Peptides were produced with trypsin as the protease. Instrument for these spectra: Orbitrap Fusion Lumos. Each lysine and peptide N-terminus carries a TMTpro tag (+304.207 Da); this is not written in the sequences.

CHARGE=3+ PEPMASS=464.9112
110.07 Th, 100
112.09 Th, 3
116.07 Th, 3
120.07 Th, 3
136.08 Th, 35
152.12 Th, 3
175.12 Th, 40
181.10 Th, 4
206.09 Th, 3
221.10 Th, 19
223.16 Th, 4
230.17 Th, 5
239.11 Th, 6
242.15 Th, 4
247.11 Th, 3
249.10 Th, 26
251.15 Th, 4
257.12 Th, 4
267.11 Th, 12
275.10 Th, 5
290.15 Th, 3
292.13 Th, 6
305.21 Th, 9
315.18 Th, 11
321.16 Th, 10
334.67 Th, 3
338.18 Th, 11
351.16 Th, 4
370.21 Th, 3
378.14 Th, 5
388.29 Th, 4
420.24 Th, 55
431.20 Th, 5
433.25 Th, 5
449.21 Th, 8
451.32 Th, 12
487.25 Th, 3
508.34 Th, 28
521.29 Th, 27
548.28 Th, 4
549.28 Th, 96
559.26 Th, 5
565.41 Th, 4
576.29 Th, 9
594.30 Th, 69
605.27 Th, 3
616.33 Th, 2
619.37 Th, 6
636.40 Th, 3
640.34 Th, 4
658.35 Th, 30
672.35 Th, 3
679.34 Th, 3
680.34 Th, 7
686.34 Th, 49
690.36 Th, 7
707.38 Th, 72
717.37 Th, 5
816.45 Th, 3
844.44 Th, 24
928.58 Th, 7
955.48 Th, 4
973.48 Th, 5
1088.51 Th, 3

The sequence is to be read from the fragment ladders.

Precursor (3+) at m/z 464.9112: neutral mass 1391.712 Da.

y series, C-terminal residue first, counted from water plus a proton (19.018):
y1 175.12: +156.10 = R
y2 338.18: +163.06 = Y
y4 594.30: +256.12 = tentatively Q + Q
y5 707.38: +113.08 = L/I
y6 844.44: +137.06 = H
y7 973.48: +129.04 = E
Going from the last y ion to the whole peptide (MH+): 419.24 = D with the terminal +304.21

Reading from the N-terminal end, the b series starts at a proton (1.007):
b1 420.24: +419.23 = D with the terminal +304.21
b2 549.28: +129.04 = E
b3 686.34: +137.06 = H

Partial sequence: DEHL[256.12 Da]YR. Mass does not tell L from I, so L stands for either.

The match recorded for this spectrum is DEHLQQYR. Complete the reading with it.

256.12: QQ, 256.117 by calculation
Whole peptide: calculated 1391.712 Da, measured 1391.712.

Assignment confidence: almost certain, 99%
Marked peaks: 110.07: imm H, 112.09: imm R-NH3, 136.08: imm Y, 175.12: y_1, 223.16: HL-CO internal, 239.11: EH-CO internal, 242.15: LQ internal, 249.10: EH-H2O internal, 251.15: HL internal, 257.12: QQ internal, 267.11: EH internal, 292.13: QY internal, 305.21: intact tag, 321.16: y_2-NH3, 334.67: b_3-H2O++, 338.18: y_2, 370.21: LQQ internal, 420.24: b_1, 449.21: y_3-NH3, 487.25: y_7++, 521.29: a_2, 549.28: b_2, 576.29: y_4-H2O, 594.30: y_4, 658.35: a_3, 686.34: b_3, 690.36: y_5-NH3, 707.38: y_5, 844.44: y_6, 955.48: y_7-H2O, 973.48: y_7